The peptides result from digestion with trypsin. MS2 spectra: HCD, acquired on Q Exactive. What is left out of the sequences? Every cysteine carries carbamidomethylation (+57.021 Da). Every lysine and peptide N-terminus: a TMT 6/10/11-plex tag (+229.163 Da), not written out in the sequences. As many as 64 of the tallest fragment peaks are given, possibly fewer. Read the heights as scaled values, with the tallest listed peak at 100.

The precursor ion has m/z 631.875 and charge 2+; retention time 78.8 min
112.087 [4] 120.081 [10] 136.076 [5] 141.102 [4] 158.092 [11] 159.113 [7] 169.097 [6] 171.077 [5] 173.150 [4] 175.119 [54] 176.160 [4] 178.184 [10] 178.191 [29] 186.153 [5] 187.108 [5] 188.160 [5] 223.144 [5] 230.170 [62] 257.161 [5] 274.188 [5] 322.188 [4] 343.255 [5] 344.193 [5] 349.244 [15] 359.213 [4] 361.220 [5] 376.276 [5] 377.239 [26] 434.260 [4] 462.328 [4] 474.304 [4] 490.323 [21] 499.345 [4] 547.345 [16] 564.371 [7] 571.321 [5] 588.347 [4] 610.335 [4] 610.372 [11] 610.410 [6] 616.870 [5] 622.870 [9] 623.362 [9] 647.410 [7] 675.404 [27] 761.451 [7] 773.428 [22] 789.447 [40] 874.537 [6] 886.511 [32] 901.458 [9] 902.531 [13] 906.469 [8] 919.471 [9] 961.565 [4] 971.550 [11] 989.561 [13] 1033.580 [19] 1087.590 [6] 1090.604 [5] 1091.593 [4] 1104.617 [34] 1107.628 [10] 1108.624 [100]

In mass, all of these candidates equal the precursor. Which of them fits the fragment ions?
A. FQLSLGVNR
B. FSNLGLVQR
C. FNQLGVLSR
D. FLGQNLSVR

Chosen: D (FLGQNLSVR).

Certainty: high
Matched peaks: 175.119 -> y1, 274.188 -> y2, 361.220 -> y3, 474.304 -> y4, 588.347 -> y5, 773.428 -> y7, 886.511 -> y8, 377.239 -> b1, 490.323 -> b2, 547.345 -> b3, 675.404 -> b4, 789.447 -> b5, 902.531 -> b6, 989.561 -> b7, 158.092 -> y1-NH3, 257.161 -> y2-NH3, 344.193 -> y3-NH3, 571.321 -> y5-NH3, 971.550 -> b7-H2O, 349.244 -> a1, 462.328 -> a2, 647.410 -> a4, 761.451 -> a5, 874.537 -> a6, 961.565 -> a7, 622.870 -> parent-H2O++, 623.362 -> parent-NH3++, 159.113 -> internal SV-CO, 169.097 -> internal SV-H2O, 187.108 -> internal SV, 112.087 -> immonium R-NH3, 120.081 -> immonium F, 230.170 -> tag ion